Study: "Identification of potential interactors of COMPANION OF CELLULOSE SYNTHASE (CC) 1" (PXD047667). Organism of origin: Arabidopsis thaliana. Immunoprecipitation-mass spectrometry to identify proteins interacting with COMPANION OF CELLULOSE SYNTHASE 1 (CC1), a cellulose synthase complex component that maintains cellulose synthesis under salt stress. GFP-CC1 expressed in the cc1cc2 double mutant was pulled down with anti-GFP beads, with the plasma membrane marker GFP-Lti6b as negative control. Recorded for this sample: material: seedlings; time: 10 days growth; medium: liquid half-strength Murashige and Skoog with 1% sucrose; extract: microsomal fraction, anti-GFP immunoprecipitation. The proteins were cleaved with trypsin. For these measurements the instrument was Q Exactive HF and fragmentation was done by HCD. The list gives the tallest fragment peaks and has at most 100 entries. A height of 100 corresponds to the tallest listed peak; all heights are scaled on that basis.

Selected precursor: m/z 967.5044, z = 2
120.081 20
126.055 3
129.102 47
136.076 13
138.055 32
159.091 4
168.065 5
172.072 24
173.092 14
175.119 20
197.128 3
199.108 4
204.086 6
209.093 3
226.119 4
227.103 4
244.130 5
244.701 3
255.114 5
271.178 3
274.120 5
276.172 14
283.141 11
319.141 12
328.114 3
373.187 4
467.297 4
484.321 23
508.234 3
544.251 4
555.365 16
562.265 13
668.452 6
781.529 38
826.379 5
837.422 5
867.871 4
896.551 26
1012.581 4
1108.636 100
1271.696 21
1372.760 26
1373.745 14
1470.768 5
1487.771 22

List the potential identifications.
{"GNFKDTYPDDLLAPVLR": 0.99}

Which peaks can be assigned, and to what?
{"y1 +R": 175.119, "y4 +PVL": 484.321, "y5 +A": 555.365, "y6 +L": 668.452, "y7 +L": 781.529, "y8 +D": 896.551, "y10 +PD": 1108.636, "y11 +Y": 1271.696, "y12 +T": 1372.760, "y13 +D": 1487.771, "b2 +GN": 172.072, "b3 +F": 319.141, "b5 +KD": 562.265, "b7 +TY": 826.379, "y2-NH3": 271.178, "y4-NH3": 467.297, "y13-NH3": 1470.768, "b5-H2O": 544.251, "int(PV)": 197.128, "int(KD)": 244.130, "int(FK)": 276.172, "int(PDD)": 328.114, "F immonium": 120.081, "Y immonium": 136.076}

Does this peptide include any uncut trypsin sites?
No cut occurred after K4, so the count is 1.

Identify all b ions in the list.
b2, b3, b5 and b7.

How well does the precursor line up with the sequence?
Since the calculated m/z is 967.5045, the error works out to -0.1 ppm.